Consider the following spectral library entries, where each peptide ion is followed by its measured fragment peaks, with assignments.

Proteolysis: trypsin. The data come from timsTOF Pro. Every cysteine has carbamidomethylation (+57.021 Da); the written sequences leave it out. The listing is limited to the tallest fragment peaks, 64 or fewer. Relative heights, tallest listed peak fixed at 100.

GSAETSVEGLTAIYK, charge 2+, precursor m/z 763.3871
mz[894.493]=100 y8+
mz[1080.591]=94 y10+
mz[765.448]=79 y7+
mz[993.551]=75 y9+
mz[1181.633]=56 y11+
mz[754.885]=41 parent-NH3++
mz[1183.636]=29
mz[1310.687]=28 y12+
mz[743.320]=22 b8-H2O+
mz[597.253]=21
mz[614.277]=21 b7-H2O+
mz[494.292]=20 y4+
mz[753.384]=18
mz[428.173]=17 b5-H2O+
mz[1014.476]=16 b11-H2O+
mz[628.296]=15
mz[496.189]=14
mz[446.189]=13 b5+
mz[1085.499]=13 b12-H2O+
mz[568.268]=11
mz[1165.630]=11
mz[533.209]=11
mz[1083.593]=10
mz[1381.739]=10 y13+
mz[578.251]=10
mz[595.344]=9 y5+
mz[725.300]=9
mz[708.423]=9 y6+
mz[523.245]=9
mz[401.165]=9
mz[599.250]=9
mz[874.408]=9
mz[371.183]=9
mz[531.800]=8 y10-H2O++
mz[542.254]=8
mz[732.363]=8
mz[580.250]=8
mz[818.282]=7
mz[567.313]=7
mz[986.425]=7
mz[591.820]=7
mz[914.414]=7
mz[215.090]=7
mz[931.422]=7 b10+
mz[691.274]=7
mz[801.375]=7
mz[746.332]=7
mz[876.497]=7 y8-H2O+
mz[539.245]=7
mz[303.141]=6
mz[632.287]=6 b7+
mz[1146.555]=6
mz[686.310]=6
mz[644.826]=6
mz[317.136]=6
mz[456.282]=6
mz[596.263]=6
mz[451.159]=6
mz[615.507]=5
mz[480.208]=5
mz[745.391]=5
mz[486.217]=5
mz[507.294]=5
mz[673.839]=5
Confidence: 0.99

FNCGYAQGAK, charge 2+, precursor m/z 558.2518
mz[854.376]=100 y8+
mz[694.347]=56 y7+
mz[968.417]=47 y9+
mz[637.324]=32 y6+
mz[474.266]=20 y5+
mz[864.359]=17
mz[1099.442]=16
mz[403.223]=15 y4+
mz[386.200]=14 y4-NH3+
mz[951.395]=13 y9-NH3+
mz[979.382]=10
mz[837.358]=9 y8-NH3+
mz[704.326]=9
mz[598.201]=9
mz[343.138]=8
mz[1096.620]=8
mz[275.171]=8 y3+
mz[696.252]=8 b6-NH3+
mz[452.150]=7
mz[686.421]=7
mz[730.315]=6
mz[381.125]=6
mz[566.254]=6
mz[495.157]=6
mz[822.320]=6
mz[715.285]=5
mz[1118.632]=5
mz[960.428]=5
mz[217.096]=5
mz[843.353]=5
mz[465.751]=5
mz[580.188]=5
mz[245.095]=5 b2-NH3+
mz[678.328]=5
mz[277.187]=5
mz[637.241]=5
mz[652.225]=5
mz[710.303]=4
mz[794.317]=4
mz[902.545]=4
mz[1709.543]=4
mz[475.263]=4
mz[503.221]=4
mz[625.194]=4 b5-NH3+
mz[971.473]=4
mz[908.396]=4
mz[836.365]=4
mz[738.320]=4
mz[758.357]=4
mz[877.433]=4
mz[912.516]=4
mz[810.353]=4
mz[262.120]=4 b2+
mz[476.148]=4
mz[419.692]=4
mz[521.172]=4
mz[526.329]=4
mz[461.252]=3
mz[406.170]=3
mz[621.304]=3
mz[707.274]=3
mz[264.097]=3
mz[443.130]=3
mz[627.207]=3
Confidence: 0.99

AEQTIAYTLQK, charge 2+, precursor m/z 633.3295
mz[723.399]=100 y6+
mz[489.299]=57 y4+
mz[937.501]=52
mz[652.362]=48 y5+
mz[836.476]=29 y7+
mz[1266.689]=26
mz[412.179]=25 b4-H2O+
mz[385.173]=23
mz[1014.259]=23
mz[1014.538]=21
mz[734.363]=20
mz[459.710]=20
mz[1048.559]=19 y9-NH3+
mz[623.829]=18
mz[430.177]=17
mz[1022.411]=16
mz[1030.535]=16
mz[505.633]=16
mz[765.362]=15
mz[1065.594]=15 y9+
mz[524.292]=15 y9-H2O++
mz[513.312]=15
mz[518.220]=14
mz[1068.585]=14
mz[615.810]=14
mz[993.520]=14
mz[1066.536]=13
mz[578.298]=13
mz[965.452]=13
mz[705.383]=12 y6-H2O+
mz[966.352]=12
mz[890.302]=11
mz[528.665]=11
mz[1102.270]=11
mz[523.674]=11
mz[537.266]=11
mz[586.197]=11
mz[594.235]=11
mz[457.246]=11
mz[543.278]=11 b5+
mz[520.223]=11
mz[649.282]=10
mz[500.249]=10
mz[545.588]=10
mz[336.156]=10 int(AYT)
mz[805.455]=10
mz[867.463]=10
mz[1002.453]=10
mz[258.143]=9 y2-NH3+
mz[521.610]=9
mz[815.466]=9
mz[878.415]=9 b8+
mz[354.660]=9
mz[506.651]=9
mz[488.238]=9
mz[454.215]=9
mz[703.338]=9
mz[728.754]=9
mz[884.483]=8
mz[690.374]=8
mz[343.193]=8 int(QTI)
mz[318.143]=8 int(AYT-H2O)
mz[326.186]=8
mz[617.307]=8
Confidence: 0.90